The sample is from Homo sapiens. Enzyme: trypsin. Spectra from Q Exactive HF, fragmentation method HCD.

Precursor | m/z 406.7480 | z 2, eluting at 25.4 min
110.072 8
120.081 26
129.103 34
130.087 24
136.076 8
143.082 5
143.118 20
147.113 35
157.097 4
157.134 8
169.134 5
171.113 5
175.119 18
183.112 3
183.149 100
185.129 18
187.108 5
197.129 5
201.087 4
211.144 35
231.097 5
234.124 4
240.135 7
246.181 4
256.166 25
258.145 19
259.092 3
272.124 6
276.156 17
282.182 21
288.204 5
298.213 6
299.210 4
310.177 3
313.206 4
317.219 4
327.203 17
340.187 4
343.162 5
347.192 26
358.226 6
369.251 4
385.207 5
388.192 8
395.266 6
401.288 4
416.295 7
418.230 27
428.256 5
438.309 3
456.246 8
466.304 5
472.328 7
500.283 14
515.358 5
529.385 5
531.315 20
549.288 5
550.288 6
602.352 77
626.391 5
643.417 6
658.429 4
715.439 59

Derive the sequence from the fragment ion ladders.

The precursor m/z of 406.7480 at charge 2+ translates to a neutral mass of 811.481 Da.

Starting from water plus a proton (19.018), the y series reads from the C-terminus:
y1 147.113: +128.095 = K
y2 276.156: +129.043 = E
y3 347.192: +71.036 = A
y4 418.230: +71.038 = A
y5 531.315: +113.085 = L/I
y6 602.352: +71.037 = A
y7 715.439: +113.087 = L/I
Mass difference, last y ion to MH+: 97.05 = P

Beginning at a proton (1.007), read the b ions from the N-terminus:
b2 211.144: +210.137 = a gap that could be L/I + P
b3 282.182: +71.038 = A
b4 395.266: +113.084 = L/I
b5 466.304: +71.038 = A
The last b ion falls 328.17 short of MH+ minus water, which corresponds to residues left unassigned

The matched sequence, PLALAAEK, has a theoretical mass of 811.480 Da. The ladders do not distinguish L from I.

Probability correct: 0.99
Marked peaks: 147.113 (y1) | 276.156 (y2) | 347.192 (y3) | 418.230 (y4) | 531.315 (y5) | 602.352 (y6) | 715.439 (y7) | 358.226 (y7²⁺) | 211.144 (b2) | 282.182 (b3) | 395.266 (b4) | 466.304 (b5) | 129.103 (y1-H2O) | 130.087 (y1-NH3) | 258.145 (y2-H2O) | 183.149 (a2) | 438.309 (a5) | 143.082 (AA internal) | 157.134 (LA-CO internal) | 185.129 (LA internal) | 201.087 (AE internal) | 256.166 (ALA internal) | 272.124 (AAE internal) | 298.213 (LAL internal) | 327.203 (ALAA internal) | 369.251 (LALA internal) | 385.207 (LAAE internal)